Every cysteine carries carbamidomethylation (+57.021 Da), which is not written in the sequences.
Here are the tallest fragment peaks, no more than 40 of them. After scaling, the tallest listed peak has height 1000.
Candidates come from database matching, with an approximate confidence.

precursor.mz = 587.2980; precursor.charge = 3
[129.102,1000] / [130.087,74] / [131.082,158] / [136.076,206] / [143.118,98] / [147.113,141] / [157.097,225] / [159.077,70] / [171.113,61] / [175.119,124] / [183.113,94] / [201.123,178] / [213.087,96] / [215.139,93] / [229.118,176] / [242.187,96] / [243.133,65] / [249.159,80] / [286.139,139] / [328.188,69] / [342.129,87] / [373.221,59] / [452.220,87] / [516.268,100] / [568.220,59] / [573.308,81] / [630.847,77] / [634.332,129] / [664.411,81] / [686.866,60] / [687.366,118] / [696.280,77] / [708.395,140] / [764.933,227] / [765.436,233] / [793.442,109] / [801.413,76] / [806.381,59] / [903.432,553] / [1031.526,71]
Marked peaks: y1-H2O = 129.10 | y1-NH3 = 130.09 | a2 = 131.08 | y1 = 147.11 | b2 = 159.08 | y9-H2O(2+) = 573.31 | y10(2+) = 630.85 | y5 = 664.41 | y11-NH3(2+) = 686.87 | y6 = 793.44 | y13(2+) = 801.41
Possible identities:
1. SAPDEPEQLELEFKK (confidence 90%)
Modifications: none | From protein: Argininosuccinate synthase (PMEA_00010796, A0AAU9VL00) | Location: 216-230

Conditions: The specimen is from Pocillopora acuta. Sample details: material: whole larvae (pool of 10); time: stage 4 settler. Protein digestion was performed with trypsin. Which instrument and fragmentation? Q Exactive HF and HCD.